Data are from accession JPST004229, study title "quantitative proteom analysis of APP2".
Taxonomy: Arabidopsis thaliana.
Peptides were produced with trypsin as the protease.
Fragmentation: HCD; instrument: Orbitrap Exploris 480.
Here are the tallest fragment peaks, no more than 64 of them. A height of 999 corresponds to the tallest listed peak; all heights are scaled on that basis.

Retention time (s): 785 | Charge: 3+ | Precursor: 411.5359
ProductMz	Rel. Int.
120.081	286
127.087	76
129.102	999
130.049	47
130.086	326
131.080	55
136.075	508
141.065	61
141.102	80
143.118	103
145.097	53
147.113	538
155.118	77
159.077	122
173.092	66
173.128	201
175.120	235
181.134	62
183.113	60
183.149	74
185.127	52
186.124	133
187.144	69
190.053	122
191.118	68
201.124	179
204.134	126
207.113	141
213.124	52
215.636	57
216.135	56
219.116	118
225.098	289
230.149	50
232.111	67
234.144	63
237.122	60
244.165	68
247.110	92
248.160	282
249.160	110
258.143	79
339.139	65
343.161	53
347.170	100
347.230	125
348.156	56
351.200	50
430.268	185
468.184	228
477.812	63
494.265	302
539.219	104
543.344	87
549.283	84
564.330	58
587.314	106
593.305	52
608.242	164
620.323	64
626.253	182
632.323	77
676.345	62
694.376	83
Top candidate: SHGGEASIM(+15.99)VTK
ID confidence: very high
Could also be: none
Matched intensity: 46%
Bonds covered: 9 of 11
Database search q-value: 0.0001
Source protein: Mannose-1-phosphate guanylyltransferase 1 (CYT1, O22287)
Residues: 127-138
Precursor neutral mass: 1231.586 Da
Order not fixed by the main ion series: S1-H2
Identified fragments:
129.102: y1-18
147.113: y1
130.086: y1-17
494.265: y4
225.098: b2
248.160: y2
468.184: b5
430.268: y4-64
626.253: b7
608.242: b7-18
347.230: y3
539.219: b6
694.376: y6
339.139: b4
348.156: int. SIM(+15.99)
230.149: y2-18